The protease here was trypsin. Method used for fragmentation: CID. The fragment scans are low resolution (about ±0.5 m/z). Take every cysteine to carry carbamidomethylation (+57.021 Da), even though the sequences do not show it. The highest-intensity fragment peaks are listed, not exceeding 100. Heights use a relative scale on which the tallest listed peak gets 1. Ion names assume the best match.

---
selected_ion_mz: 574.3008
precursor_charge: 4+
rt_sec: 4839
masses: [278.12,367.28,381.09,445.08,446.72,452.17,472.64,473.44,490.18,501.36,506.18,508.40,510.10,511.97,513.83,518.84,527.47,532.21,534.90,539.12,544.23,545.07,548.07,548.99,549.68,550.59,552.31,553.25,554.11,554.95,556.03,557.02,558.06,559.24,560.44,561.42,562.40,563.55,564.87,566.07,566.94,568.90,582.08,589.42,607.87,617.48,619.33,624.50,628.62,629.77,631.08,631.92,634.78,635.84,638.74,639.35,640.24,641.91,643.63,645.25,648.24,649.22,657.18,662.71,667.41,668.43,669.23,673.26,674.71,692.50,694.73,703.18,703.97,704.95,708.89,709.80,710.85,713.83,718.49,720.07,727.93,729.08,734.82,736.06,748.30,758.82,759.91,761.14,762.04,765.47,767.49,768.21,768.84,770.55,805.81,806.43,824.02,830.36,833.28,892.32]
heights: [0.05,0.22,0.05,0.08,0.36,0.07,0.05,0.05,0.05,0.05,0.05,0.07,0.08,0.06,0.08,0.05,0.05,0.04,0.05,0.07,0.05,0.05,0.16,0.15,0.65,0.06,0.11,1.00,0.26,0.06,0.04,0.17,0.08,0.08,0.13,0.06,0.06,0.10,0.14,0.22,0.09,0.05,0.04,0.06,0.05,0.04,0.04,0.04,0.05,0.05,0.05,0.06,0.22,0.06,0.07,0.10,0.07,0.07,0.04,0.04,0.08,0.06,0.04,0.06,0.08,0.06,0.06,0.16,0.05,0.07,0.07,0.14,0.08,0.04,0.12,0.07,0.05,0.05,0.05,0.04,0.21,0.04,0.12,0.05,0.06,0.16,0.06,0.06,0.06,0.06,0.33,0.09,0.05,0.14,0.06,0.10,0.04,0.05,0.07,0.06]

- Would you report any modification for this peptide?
  No, nothing to report.

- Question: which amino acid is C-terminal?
  Lysine, symbol K.

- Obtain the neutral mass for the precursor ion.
  A neutral mass of 2293.174 Da follows from (m/z − 1.00728) × 4.

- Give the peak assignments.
  278.12 → y2
510.10 → b9^2
549.68 → y13^3
648.24 → b6
673.26 → b17^3
708.89 → b12^2 or y17^3
727.93 → y18^3
767.49 → y12^2

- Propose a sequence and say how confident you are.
  LGLHQVLQELREIENEDMK
Reliability: secure, 99%
Lower-ranked matches: none

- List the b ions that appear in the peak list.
  b6, b9 and b17.